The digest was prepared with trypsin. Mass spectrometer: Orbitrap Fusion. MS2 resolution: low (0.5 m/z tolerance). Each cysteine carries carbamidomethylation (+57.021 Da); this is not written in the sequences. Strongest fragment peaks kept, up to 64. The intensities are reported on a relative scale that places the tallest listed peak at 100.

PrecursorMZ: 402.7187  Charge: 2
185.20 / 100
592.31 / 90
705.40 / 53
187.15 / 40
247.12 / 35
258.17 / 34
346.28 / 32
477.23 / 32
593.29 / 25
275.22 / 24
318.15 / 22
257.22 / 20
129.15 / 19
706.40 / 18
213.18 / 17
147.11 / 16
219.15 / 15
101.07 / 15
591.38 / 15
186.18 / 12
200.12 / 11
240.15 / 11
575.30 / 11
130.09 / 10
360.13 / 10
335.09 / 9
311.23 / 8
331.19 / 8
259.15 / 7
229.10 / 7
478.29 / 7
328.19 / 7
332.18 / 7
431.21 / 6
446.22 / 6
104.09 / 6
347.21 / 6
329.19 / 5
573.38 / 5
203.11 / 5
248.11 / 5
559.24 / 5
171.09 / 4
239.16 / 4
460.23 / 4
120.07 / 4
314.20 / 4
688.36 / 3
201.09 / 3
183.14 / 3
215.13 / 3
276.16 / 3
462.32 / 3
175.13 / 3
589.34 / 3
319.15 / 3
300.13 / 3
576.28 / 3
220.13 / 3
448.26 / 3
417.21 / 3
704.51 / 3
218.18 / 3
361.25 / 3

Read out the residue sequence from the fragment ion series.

The precursor, m/z 402.7187 with charge state 2+, has neutral mass 803.423 Da.

y series read C-terminus first; origin at water plus a proton (19.018):
y1 147.11: +128.09 = K/Q
y2 275.22: +128.11 = K/Q
y3 346.28: +71.06 = A
y4 477.23: +130.95 = M
y5 592.31: +115.08 = D
y6 705.40: +113.09 = L/I
Mass difference, last y ion to MH+: 99.03 = V

VLDMAQK, calculated mass 803.421 Da, is the peptide that was matched. Caveat: nothing in these steps tells L from I or K from Q.

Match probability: 99%
What each peak is: 147.11 (y1 +K), 275.22 (y2 +Q), 346.28 (y3 +A), 477.23 (y4 +M), 239.16 (y4++), 592.31 (y5 +D), 705.40 (y6 +L), 213.18 (b2 +VL), 129.15 (y1-H2O), 257.22 (y2-H2O), 258.17 (y2-NH3), 460.23 (y4-NH3), 575.30 (y5-NH3), 688.36 (y6-NH3), 311.23 (b3-NH3), 185.20 (a2), 300.13 (a3), 431.21 (a4), 104.09 (immonium M), 478.29 (y4 13C), 576.28 (y5-NH3 13C), 593.29 (y5 13C), 706.40 (y6 13C)